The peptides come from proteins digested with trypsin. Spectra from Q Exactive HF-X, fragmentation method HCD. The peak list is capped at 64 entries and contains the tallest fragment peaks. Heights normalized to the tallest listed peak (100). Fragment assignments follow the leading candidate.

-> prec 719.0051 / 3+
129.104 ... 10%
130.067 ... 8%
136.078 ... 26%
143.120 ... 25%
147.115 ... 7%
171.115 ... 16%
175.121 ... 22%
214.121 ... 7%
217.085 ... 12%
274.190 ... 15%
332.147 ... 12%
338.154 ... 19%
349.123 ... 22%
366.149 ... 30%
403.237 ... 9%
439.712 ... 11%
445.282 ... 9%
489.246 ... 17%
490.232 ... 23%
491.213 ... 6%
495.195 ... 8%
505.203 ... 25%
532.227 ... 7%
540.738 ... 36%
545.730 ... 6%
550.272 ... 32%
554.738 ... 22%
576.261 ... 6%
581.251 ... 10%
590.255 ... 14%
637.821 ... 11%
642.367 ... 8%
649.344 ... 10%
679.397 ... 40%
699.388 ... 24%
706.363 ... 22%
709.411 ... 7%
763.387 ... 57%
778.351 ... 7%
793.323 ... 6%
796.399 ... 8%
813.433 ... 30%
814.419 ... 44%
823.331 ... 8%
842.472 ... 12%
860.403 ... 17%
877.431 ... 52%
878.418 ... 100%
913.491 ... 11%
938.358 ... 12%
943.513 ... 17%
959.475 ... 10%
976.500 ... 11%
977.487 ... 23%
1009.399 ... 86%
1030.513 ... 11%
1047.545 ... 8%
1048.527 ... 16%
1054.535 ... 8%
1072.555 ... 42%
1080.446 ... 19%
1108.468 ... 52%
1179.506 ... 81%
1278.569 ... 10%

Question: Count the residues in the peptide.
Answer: Peptide length = 20 residues.

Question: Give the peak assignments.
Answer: 143.120: AV-CO internal | 171.115: AV internal | 175.121: y1 | 214.121: VN internal | 217.085: b2 | 274.190: y2 | 403.237: y3 | 505.203: b9^2+ | 545.730: b10-H2O^2+ | 550.272: y4 | 554.738: b10^2+ | 581.251: b11-H2O^2+ | 590.255: b11^2+ | 642.367: y6-CH4SO | 649.344: y5 | 699.388: y7-CH4SO | 706.363: y6 | 763.387: y7 | 813.433: y8-CH4SO | 823.331: b7 | 860.403: y8-NH3 | 877.431: y8 | 938.358: b8 | 959.475: y9-NH3 | 976.500: y9 | 1009.399: b9 | 1030.513: y10-NH3 | 1047.545: y10 | 1108.468: b10 | 1179.506: b11 | 1278.569: b12

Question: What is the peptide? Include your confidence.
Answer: TDNPEHEDAVAVNGGVM(+15.99)EVR - near certain

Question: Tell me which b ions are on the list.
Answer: b2, b7, b8, b9, b10, b11 and b12.

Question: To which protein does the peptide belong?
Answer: ATP synthase epsilon chain (atpC, A0AAW9JPK5, Carnobacterium maltaromaticum), residues 55 to 74.